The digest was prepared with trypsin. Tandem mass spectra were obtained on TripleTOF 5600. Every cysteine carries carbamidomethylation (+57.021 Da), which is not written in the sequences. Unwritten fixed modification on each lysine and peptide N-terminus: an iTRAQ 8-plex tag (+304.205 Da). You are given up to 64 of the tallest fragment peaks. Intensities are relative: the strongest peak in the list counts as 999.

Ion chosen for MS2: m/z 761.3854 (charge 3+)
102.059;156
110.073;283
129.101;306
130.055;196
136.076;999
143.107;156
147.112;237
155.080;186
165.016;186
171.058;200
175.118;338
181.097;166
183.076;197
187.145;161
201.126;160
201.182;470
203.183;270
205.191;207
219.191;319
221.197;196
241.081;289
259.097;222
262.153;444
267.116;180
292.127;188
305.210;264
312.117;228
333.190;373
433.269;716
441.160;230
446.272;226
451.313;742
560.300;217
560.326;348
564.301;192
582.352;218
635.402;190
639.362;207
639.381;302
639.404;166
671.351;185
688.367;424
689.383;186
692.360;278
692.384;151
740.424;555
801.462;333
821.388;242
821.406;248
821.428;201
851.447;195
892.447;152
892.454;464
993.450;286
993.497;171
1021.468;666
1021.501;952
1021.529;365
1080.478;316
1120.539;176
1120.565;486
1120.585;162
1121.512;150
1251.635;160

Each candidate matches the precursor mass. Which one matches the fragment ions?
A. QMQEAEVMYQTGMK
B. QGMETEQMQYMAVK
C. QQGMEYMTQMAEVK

Option A, QMQEAEVMYQTGMK. Counting the matched b and y ions gives 11 for A, 2 for B and 2 for C.

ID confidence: high
Annotated peaks: 451.313 (y1+), 582.352 (y2+), 639.381 (y3+), 740.424 (y4+), 433.269 (b1+), 564.301 (b2+), 692.360 (b3+), 821.406 (b4+), 892.447 (b5+), 1021.501 (b6+), 1120.565 (b7+), 851.447 (y5-NH3+), 993.497 (a6+), 136.076 (imm(Y)), 305.210 (intact tag)